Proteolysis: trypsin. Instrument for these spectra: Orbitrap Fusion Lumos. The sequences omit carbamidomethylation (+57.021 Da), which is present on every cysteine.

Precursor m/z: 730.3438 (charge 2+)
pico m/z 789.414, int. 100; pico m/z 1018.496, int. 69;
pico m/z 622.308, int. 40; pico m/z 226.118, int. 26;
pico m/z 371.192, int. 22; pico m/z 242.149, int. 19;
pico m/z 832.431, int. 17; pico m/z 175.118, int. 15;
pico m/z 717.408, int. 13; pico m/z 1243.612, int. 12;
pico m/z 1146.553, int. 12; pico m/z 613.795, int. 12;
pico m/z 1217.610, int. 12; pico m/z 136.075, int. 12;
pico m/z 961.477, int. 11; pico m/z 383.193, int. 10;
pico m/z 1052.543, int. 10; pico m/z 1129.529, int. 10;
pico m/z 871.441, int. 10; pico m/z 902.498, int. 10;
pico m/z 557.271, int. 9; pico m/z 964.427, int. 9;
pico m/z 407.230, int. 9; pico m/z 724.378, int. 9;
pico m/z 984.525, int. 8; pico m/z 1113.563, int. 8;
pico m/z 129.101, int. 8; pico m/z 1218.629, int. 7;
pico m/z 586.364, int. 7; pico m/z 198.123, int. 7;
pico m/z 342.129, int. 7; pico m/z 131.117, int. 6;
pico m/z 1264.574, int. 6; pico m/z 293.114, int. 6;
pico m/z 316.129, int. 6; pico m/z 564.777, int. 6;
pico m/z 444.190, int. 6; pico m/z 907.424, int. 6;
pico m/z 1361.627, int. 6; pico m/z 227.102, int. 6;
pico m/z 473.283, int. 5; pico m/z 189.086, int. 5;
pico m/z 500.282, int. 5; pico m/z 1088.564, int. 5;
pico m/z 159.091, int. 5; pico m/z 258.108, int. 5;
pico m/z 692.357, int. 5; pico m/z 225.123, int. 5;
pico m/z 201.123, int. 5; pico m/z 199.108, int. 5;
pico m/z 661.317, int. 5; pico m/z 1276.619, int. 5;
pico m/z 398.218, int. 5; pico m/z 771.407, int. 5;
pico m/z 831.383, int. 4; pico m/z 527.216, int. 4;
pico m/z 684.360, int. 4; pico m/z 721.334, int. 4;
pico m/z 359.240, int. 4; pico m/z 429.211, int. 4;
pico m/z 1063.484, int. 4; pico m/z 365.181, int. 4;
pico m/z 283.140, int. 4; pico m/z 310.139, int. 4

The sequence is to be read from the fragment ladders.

Neutral precursor mass: 1458.673 Da, from m/z 730.3438 at charge 2+.

Starting from water plus a proton (19.018), the y series reads from the C-terminus:
y1 175.118: +156.100 = R
y3 359.240: +184.122 = possibly A + L/I (order not shown)
y4 473.283: +114.043 = N
y5 586.364: +113.081 = L/I
y6 717.408: +131.044 = M
y7 832.431: +115.023 = D
y8 961.477: +129.046 = E
y9 1018.496: +57.019 = G
y10 1146.553: +128.057 = Q
y11 1243.612: +97.059 = P
Gap between the last y ion and the whole peptide (MH+): 216.07 = possibly D + T, or E + S (order not shown)

Putting the steps together: [216.07 Da]PQGEDMLN[184.122 Da]R. This is not a full sequence. L is written for L/I.

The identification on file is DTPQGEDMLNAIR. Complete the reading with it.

216.07: DT, 216.075 by calculation
184.122: AI, 184.121 by calculation
Whole peptide: calculated 1458.677 Da, measured 1458.673.

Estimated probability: 0.99
Peak identities: 1018.496: y9; 622.308: y11(2+); 832.431: y7; 175.118: y1; 717.408: y6; 1243.612: y11; 1146.553: y10; 613.795: y11-NH3(2+); 961.477: y8; 1129.529: y10-NH3; 586.364: y5; 564.777: y10-H2O(2+); 473.283: y4; 189.086: a2; 721.334: precursor-H2O(2+); 359.240: y3; 283.140: internal PQG
Likely also present: IQEWIPPSTPYK (2+), giving 242.149: b2; 371.192: b3; 407.230: y3; 557.271: b4; 692.357: y6; 789.414: y7; 902.498: y8; 1052.543: b9